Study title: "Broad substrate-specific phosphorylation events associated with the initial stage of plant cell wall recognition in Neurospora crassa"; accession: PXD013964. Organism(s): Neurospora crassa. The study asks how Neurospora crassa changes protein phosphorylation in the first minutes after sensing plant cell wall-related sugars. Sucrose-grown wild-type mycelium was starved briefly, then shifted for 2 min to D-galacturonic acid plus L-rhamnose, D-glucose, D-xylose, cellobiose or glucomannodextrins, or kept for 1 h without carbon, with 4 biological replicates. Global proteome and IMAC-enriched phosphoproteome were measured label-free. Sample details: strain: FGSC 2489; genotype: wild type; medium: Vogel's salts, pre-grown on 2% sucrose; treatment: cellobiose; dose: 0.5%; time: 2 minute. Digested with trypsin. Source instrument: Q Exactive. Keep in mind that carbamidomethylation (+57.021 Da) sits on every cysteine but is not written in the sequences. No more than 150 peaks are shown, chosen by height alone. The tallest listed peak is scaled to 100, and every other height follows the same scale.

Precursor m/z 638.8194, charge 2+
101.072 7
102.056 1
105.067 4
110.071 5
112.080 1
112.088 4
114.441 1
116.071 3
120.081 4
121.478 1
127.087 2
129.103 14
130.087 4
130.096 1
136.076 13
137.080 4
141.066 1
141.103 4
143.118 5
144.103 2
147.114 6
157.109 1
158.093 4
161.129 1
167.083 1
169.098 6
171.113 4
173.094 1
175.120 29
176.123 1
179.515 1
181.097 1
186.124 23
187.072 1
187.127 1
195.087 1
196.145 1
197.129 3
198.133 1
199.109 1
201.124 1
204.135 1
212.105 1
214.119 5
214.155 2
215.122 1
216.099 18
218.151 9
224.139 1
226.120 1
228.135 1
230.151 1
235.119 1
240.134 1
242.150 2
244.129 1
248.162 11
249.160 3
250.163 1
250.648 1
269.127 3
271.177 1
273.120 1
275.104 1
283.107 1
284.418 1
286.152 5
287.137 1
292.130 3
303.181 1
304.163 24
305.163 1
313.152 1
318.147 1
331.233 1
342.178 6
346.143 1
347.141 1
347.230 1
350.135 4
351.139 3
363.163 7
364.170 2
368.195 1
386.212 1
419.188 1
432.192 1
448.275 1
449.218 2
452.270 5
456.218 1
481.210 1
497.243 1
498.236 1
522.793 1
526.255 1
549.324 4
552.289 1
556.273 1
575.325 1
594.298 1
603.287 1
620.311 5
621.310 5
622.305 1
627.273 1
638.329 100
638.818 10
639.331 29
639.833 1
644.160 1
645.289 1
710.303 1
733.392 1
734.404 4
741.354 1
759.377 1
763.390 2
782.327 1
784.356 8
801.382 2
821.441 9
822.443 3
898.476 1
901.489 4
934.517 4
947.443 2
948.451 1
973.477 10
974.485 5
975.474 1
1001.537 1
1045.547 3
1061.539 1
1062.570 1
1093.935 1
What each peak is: 175.120: y1 | 304.163: y2 | 419.188: y3 | 801.382: y6 | 1061.539: y8 | 216.099: b2 | 363.163: b3 | 973.477: b8 | 157.109: y1-H2O | 158.093: y1-NH3 | 286.152: y2-H2O | 287.137: y2-NH3 | 784.356: y6-NH3 | 449.218: y7-NH3 2+ | 346.143: b3-NH3 | 556.273: b5-NH3 | 638.818: parent 2+ | 627.273: int PERDE | 101.072: immonium Q | 102.056: immonium E | 112.088: immonium R-NH3 | 120.081: immonium F | 176.123: y1 isotope | 305.163: y2 isotope | 364.170: b3 isotope | 974.485: b8 isotope
Leading candidate: SQFIPERDER [0.98]
Molecular formula: C54H85N17O19 | Calculated mass: 1275.6208 Da | Precursor mass error: +2.7 ppm | Bonds covered: 6 of 9 | From protein: DUF8035 domain-containing protein (NCU00627, Q7SI25) | Observed mass: 1275.624 Da | Residues the ladder does not order: S1-Q2, P5-R7